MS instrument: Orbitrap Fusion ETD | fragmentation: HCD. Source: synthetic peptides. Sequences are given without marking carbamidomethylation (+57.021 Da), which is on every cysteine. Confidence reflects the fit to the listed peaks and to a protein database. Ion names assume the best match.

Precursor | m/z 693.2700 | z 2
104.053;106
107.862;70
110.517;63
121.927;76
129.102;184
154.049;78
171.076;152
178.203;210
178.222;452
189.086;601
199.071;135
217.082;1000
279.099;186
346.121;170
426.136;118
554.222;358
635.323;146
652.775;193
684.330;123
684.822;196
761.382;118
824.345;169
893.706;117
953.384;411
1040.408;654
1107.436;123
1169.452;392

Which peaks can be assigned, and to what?
279.099 -> y2 | 426.136 -> y3 | 824.345 -> y6 | 953.384 -> y7 | 1040.408 -> y8 | 1169.452 -> y9 | 217.082 -> b2 | 346.121 -> b3 | 1107.436 -> b9 | 554.222 -> b9 2+ | 199.071 -> b2-H2O | 189.086 -> a2 | 104.053 -> immonium M

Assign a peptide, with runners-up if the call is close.
SEESENRQM(+15.99)ME
Chance of being right: 0.99
Also possible: nothing close

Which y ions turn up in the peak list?
y2, y3, y6, y7, y8 and y9.

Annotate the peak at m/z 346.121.
The signal at m/z 346.121 corresponds to b3, namely the first 3 residues (SEE), charge 1+.